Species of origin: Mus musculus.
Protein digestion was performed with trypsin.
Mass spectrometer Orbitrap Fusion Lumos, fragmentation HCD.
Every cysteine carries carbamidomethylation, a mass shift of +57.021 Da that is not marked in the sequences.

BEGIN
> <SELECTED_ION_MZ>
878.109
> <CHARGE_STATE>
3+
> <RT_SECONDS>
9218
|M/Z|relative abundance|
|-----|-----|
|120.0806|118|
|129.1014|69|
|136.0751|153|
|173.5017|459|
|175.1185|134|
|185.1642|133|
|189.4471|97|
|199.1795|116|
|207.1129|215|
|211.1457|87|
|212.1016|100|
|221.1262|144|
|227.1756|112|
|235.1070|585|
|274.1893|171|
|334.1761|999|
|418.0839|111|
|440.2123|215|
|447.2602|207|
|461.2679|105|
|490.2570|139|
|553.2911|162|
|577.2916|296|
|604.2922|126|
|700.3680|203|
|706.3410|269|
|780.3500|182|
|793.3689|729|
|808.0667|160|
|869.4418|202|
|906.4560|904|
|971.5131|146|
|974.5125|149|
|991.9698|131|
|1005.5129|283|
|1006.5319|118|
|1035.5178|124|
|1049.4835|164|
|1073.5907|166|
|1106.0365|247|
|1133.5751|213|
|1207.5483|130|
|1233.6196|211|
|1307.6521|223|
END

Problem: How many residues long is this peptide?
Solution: 24 amino acid residues.

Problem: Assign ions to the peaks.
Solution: 175.1185 [y1], 274.1893 [y2], 490.2570 [y4], 577.2916 [y5], 706.3410 [y6], 793.3689 [y7], 906.4560 [y8], 1005.5129 [y9], 1133.5751 [y10], 1307.6521 [y12], 235.1070 [b2], 334.1761 [b3], 447.2602 [b4], 869.4418 [b8-NH3], 207.1129 [a2], 211.1457 [int LP], 212.1016 [int NP], 440.2123 [int PVEN], 120.0806 [imm. F]

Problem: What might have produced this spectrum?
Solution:
- SFVLPVENPQDVSSQVISESSEVR: firm